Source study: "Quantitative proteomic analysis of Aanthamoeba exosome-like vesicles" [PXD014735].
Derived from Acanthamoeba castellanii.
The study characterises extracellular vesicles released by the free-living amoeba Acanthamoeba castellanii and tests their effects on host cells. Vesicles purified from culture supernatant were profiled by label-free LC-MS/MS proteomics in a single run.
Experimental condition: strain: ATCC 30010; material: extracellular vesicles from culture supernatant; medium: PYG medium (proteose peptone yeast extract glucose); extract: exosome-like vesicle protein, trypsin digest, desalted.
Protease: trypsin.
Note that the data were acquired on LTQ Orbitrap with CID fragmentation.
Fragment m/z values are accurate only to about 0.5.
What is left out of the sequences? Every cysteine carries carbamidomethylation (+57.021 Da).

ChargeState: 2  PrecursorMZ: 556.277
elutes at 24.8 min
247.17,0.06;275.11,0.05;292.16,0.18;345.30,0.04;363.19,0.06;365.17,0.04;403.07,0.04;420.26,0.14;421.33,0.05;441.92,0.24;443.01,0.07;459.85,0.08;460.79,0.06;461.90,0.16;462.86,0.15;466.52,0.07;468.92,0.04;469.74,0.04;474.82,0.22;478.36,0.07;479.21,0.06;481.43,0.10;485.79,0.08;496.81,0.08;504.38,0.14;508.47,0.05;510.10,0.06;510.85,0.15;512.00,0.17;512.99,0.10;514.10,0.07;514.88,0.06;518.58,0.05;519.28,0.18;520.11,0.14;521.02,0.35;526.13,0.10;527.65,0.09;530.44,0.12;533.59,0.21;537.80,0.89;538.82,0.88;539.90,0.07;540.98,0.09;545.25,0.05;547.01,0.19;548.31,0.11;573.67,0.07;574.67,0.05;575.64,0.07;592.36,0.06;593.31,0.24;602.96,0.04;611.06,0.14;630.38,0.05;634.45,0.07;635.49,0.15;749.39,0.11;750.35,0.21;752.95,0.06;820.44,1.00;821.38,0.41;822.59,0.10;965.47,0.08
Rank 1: YKADDVCLK (99%)
Modified residues: only the fixed ones | Formula: C48H78N12O16S | Matched intensity: 28% | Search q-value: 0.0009 | Organism: Acanthamoeba castellanii | Residues the ladder does not order: Y1-K2, C7-L8
Annotated peaks: 275.11 b2-NH3, 292.16 b2, 345.30 b3-H2O, 363.19 b3, 420.26 y3, 421.33 y3 isotope, 478.36 b4, 519.28 y4, 593.31 b5, 634.45 y5, 749.39 y6, 820.44 y7, 821.38 y7 isotope, 965.47 b8